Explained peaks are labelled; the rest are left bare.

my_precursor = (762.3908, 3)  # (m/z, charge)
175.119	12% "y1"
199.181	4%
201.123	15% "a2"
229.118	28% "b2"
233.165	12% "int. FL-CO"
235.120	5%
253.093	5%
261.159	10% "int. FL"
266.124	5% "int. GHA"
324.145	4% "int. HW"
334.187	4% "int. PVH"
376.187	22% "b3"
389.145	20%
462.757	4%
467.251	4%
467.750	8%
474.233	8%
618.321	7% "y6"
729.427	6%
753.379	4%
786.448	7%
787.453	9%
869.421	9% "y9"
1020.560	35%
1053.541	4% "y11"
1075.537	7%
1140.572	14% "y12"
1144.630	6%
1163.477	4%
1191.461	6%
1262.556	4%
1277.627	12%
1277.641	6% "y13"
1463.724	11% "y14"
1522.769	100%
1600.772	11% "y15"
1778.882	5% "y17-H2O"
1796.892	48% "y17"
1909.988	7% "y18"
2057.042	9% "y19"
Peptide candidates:
* VEFLPVHWHSALGGHATGVDR (confident)
Chemical formula: C104H153N31O28 | Precursor mass error: +0.2 ppm | Species: Mus musculus | Order not shown by the fragments: V1-E2, P5-V6, A11-L12, G13-H15, A16-D20

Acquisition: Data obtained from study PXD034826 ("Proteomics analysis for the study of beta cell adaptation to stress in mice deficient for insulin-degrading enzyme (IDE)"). The sample is from Mus musculus. The protease here was trypsin. Instrument for these spectra: timsTOF. Multiply charged fragments may be listed at their singly charged m/z, since the data were charge-deconvoluted.